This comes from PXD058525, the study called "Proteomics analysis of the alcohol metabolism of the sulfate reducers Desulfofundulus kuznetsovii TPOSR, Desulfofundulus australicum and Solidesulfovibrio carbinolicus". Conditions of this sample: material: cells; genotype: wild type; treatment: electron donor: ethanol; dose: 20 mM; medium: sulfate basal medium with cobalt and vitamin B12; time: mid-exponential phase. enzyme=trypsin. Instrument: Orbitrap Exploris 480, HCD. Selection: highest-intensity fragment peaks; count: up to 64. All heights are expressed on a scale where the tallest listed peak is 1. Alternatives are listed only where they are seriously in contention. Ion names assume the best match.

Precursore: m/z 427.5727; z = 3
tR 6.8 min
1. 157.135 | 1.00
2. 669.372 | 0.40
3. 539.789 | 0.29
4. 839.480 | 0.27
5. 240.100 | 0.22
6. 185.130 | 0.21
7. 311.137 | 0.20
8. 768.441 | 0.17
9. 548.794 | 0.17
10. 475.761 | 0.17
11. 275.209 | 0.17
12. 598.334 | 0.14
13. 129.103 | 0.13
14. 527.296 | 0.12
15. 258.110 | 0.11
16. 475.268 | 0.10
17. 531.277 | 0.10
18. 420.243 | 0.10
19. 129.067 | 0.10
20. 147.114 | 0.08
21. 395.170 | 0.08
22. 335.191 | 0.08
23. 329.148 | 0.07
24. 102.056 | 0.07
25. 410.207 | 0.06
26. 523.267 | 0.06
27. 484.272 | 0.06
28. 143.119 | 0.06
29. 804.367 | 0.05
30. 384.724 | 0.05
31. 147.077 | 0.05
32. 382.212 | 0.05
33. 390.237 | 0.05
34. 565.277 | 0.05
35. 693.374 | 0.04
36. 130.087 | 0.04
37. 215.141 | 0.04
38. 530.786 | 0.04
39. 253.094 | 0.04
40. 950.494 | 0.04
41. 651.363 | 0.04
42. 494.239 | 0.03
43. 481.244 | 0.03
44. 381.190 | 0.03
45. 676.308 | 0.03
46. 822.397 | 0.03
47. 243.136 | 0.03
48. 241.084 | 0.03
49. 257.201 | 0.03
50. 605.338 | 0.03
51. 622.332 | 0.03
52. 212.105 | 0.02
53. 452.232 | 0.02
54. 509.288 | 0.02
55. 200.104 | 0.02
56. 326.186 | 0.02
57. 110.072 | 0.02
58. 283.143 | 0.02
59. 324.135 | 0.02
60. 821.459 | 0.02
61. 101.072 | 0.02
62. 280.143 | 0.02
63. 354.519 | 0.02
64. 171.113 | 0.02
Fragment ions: Imm-Q 101.072, Imm-E 102.056, Imm-H 110.072, y1-H2O 129.103, y1-NH3 130.087, internal-AV-CO 143.119, y1 147.114, a2 157.135, internal-AV 171.113, b2 185.130, internal-QA 200.104, internal-IE-CO 215.141, internal-EQ-H2O 240.100, internal-IE 243.136, internal-HD 253.094, y2-H2O 257.201, internal-EQ 258.110, y2 275.209, internal-AAH 280.143, internal-EQA-H2O 311.137, internal-AHD 324.135, y6-H2O++ 326.186, internal-EQA 329.148, y6++ 335.191, internal-HDK 381.190, y7++ 384.724, y3 390.237, internal-AAHD 395.170, y8++ 420.243, internal-AHDK 452.232, y9-H2O++ 475.268, y9-NH3++ 475.761, y9++ 484.272, y4-H2O 509.288, y4 527.296, y10-H2O++ 539.789, y10++ 548.794, y5 598.334, y11++ 605.338, y6-H2O 651.363, y6 669.372, y7 768.441, y8 839.480
Potential peptides:
  AIEQAVAAHDKK (0.99)
Mods: none; Elemental formula: C55H93N17O18; Theoretical neutral mass: 1279.6884 Da; Error: +6.1 ppm; Bond coverage: 11 of 11